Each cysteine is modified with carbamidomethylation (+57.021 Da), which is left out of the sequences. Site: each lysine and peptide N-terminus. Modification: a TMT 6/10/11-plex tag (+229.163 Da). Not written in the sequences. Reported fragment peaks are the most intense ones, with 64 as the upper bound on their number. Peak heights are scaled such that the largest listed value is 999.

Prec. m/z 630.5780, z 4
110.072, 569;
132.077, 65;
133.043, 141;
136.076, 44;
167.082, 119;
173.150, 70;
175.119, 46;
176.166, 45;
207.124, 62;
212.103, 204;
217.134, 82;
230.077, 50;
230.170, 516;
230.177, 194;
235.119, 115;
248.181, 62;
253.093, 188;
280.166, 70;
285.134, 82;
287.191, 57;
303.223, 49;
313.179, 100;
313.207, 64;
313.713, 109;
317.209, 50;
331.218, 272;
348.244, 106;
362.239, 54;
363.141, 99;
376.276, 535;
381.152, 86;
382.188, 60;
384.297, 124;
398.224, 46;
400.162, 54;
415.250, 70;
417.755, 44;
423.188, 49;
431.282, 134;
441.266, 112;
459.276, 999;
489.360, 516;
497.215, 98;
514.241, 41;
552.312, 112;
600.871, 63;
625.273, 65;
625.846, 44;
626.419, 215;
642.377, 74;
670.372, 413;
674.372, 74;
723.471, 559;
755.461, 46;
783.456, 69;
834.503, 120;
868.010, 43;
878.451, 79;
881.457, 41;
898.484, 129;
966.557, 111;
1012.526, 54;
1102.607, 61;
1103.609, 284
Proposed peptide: TQPNLDNCPFHDQPHLK
Match confidence: 0.99
Mods: only the fixed ones | Theoretical neutral mass: 2518.2793 Da | Precursor error: +1.4 ppm | Cleavages seen: 14 of 16 | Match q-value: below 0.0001 | Source protein: Cystatin-C (CST3, P01034) | Location: 102-118 | Taxon: Homo sapiens | Observed mass: 2518.283 Da | Order not fixed by the main ion series: P3-N4, D12-Q13
Peak identities:
110.072, 569 imm(H);
132.077, 65 unknown;
133.043, 141 imm(C(cam));
136.076, 44 unknown;
167.082, 119 unknown;
173.150, 70 unknown;
175.119, 46 unknown;
176.166, 45 unknown;
207.124, 62 internal-PH-CO;
212.103, 204 internal-PN;
217.134, 82 unknown;
230.077, 50 internal-DN;
230.170, 516 intact tag;
230.177, 194 unknown;
235.119, 115 internal-PH;
248.181, 62 unknown;
253.093, 188 internal-HD;
280.166, 70 unknown;
285.134, 82 internal-FH;
287.191, 57 unknown;
303.223, 49 a1+;
313.179, 100 unknown;
313.207, 64 unknown;
313.713, 109 y3++;
317.209, 50 unknown;
331.218, 272 b1+;
348.244, 106 unknown;
362.239, 54 y4++;
363.141, 99 unknown;
376.276, 535 y1+;
381.152, 86 internal-HDQ;
382.188, 60 internal-PFH;
384.297, 124 unknown;
398.224, 46 unknown;
400.162, 54 internal-FHD;
415.250, 70 unknown;
417.755, 44 y5-NH3++;
423.188, 49 unknown;
431.282, 134 a2+;
441.266, 112 b2-H2O+;
459.276, 999 b2+;
489.360, 516 y2+;
497.215, 98 internal-PFHD;
514.241, 41 unknown;
552.312, 112 y7++;
600.871, 63 unknown;
625.273, 65 internal-PFHDQ;
625.846, 44 y8++;
626.419, 215 y3+;
642.377, 74 a4+;
670.372, 413 b4+;
674.372, 74 y9++;
723.471, 559 y4+;
755.461, 46 a5+;
783.456, 69 b5+;
834.503, 120 y5-NH3+;
868.010, 43 unknown;
878.451, 79 unknown;
881.457, 41 b6-NH3+;
898.484, 129 b6+;
966.557, 111 y6+;
1012.526, 54 b7+;
1102.607, 61 unknown;
1103.609, 284 y7+

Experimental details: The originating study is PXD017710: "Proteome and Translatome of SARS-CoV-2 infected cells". Organism of origin: Homo sapiens. Sample details: run type: fraction series; material: cells; fraction: 4. The protease used was trypsin. Tandem mass spectra were obtained on Q Exactive HF by means of HCD fragmentation.